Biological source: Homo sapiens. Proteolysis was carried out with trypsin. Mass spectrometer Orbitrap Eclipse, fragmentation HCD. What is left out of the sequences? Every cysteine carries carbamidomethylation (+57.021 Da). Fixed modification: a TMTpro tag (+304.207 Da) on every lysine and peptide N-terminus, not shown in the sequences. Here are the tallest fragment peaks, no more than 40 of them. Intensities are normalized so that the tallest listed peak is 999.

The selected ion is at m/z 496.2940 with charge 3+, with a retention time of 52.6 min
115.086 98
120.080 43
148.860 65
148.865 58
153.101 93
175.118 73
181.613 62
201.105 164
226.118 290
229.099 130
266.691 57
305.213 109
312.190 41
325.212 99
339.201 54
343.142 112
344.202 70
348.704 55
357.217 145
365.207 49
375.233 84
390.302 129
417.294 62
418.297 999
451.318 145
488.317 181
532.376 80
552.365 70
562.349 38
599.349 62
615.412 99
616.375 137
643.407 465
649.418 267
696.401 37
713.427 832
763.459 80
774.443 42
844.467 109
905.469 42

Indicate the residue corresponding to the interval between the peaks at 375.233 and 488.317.
The spacing comes out at 113.084. That corresponds to leucine or isoleucine (L/I), residue mass 113.084.

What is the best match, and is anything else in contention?
1) LPQMPQLSIR (prob. 99%)

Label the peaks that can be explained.
175.12 (y1), 201.11 (int MP-CO), 226.12 (int PQ), 229.10 (int MP), 305.21 (tag ion), 339.20 (int PQL), 348.70 (y6-NH3^2), 357.22 (y6^2), 375.23 (y3), 390.30 (a1), 418.30 (b1), 488.32 (y4), 599.35 (y5-NH3), 615.41 (a3), 616.38 (y5), 643.41 (b3), 696.40 (y6-NH3), 713.43 (y6), 774.44 (b4), 844.47 (y7)